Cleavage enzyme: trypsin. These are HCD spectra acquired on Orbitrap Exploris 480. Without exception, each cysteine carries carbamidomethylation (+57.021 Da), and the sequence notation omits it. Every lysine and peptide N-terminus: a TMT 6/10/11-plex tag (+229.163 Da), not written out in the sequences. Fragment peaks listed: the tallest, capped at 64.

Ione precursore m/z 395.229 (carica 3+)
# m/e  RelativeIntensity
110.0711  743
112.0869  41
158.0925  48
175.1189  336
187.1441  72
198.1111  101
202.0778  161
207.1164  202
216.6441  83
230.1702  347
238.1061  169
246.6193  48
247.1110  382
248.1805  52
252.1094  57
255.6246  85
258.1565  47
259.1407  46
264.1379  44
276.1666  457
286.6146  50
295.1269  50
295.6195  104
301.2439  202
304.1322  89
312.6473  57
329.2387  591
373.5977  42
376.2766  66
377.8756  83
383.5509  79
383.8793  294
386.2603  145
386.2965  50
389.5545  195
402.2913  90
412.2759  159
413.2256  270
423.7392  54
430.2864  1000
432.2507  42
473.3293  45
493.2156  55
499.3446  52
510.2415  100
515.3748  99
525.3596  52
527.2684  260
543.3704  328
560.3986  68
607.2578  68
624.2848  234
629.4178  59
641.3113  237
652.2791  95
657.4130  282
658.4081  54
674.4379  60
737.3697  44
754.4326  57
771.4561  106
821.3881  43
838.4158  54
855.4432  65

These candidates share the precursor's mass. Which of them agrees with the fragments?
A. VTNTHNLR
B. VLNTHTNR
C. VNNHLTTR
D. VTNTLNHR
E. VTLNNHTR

E, i.e. VTLNNHTR. Ion matches (b and y): 4 for A, 6 for B, 4 for C, 4 for D and 13 for E.

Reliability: very strong, 99%
Explained peaks:
- 110.0711: imm H
- 112.0869: imm R-NH3
- 158.0925: y1-NH3
- 175.1189: y1
- 198.1111: y3-H2O²⁺
- 207.1164: y3²⁺
- 230.1702: cleaved tag
- 252.1094: NH internal
- 255.6246: y4-NH3²⁺
- 258.1565: y2-H2O
- 259.1407: y2-NH3
- 264.1379: y4²⁺
- 276.1666: y2
- 301.2439: a1
- 312.6473: y5-NH3²⁺
- 329.2387: b1
- 389.5545: precursor-NH3³⁺
- 402.2913: a2
- 412.2759: b2-H2O
- 413.2256: y3
- 430.2864: b2
- 510.2415: y4-NH3
- 515.3748: a3
- 525.3596: b3-H2O
- 527.2684: y4
- 543.3704: b3
- 624.2848: y5-NH3
- 629.4178: a4
- 641.3113: y5
- 657.4130: b4
- 737.3697: y6-NH3
- 754.4326: b5-NH3
- 771.4561: b5
- 838.4158: y7-NH3
- 855.4432: y7